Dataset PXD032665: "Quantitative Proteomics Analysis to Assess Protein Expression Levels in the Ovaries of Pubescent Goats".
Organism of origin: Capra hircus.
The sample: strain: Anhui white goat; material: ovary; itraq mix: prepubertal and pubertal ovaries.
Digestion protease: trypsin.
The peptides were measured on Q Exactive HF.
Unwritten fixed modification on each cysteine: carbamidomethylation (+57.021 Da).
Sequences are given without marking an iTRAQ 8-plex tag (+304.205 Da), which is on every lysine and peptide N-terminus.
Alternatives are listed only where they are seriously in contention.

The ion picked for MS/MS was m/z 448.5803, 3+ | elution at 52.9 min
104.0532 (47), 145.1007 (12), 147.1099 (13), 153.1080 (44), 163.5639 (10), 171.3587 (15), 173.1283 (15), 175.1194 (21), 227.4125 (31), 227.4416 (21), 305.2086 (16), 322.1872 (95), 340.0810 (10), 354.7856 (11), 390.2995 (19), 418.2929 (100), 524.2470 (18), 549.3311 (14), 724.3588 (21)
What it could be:
1) LMASLSDFR [secure]
PTMs: only the fixed ones | Chemical formula: C52[13C]7H98N15[15N]O17S | Error: -2.3 ppm | Bond coverage: 6 of 8 | Organism: Capra hircus | Residues whose order the peaks leave open: S4-L5, S6-D7
What each peak is: 104.0532 = imm M; 175.1194 = y(1); 322.1872 = y(2); 390.2995 = a(1); 418.2929 = b(1); 524.2470 = y(4); 549.3311 = b(2); 724.3588 = y(6)